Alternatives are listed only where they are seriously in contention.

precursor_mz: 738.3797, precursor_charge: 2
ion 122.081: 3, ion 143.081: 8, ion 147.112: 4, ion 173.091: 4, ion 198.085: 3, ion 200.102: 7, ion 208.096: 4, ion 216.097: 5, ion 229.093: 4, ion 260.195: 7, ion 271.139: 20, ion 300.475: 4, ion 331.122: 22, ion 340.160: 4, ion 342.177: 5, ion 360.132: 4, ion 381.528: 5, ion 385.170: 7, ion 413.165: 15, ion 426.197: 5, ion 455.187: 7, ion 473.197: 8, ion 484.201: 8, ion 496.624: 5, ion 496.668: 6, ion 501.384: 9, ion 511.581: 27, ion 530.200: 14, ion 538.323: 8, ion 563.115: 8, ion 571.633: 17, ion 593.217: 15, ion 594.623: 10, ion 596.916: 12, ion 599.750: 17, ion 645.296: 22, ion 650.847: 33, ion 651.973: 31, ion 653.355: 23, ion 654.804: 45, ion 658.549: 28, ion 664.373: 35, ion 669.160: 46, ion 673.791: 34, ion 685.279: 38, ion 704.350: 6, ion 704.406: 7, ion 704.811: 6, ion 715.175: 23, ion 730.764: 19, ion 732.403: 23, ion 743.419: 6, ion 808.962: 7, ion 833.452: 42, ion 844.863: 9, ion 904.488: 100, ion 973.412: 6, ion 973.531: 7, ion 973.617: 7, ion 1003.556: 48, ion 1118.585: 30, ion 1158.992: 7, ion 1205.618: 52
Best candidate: AAQSDVATMNNILK - very strong
Modifications: none
Molecular formula: C61H106N18O22S
Theoretical neutral mass: 1474.7450 Da
Share of listed intensity explained: 37%
Bond coverage: 9 of 13
Precursor neutral mass: 1474.745 Da
Order taken from the database: M9-I12
Ions assigned:
ion	m/z
y8+	904.488
y11+	1205.618
y9+	1003.556
y7+	833.452
y10+	1118.585
y6+	732.403
internal QSD	331.122
b3+	271.139
b5+	473.197
b2+	143.081
y2+	260.195
b5-H2O+	455.187
internal NNI	342.177
y1+	147.112
internal MNN	360.132
b4-H2O+	340.160

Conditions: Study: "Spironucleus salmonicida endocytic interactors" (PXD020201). Sample: Spironucleus salmonicida. The sample: extract: native anti-HA co-immunoprecipitation eluate. Peptides were generated by digestion with trypsin. Spectra from Orbitrap Fusion Lumos.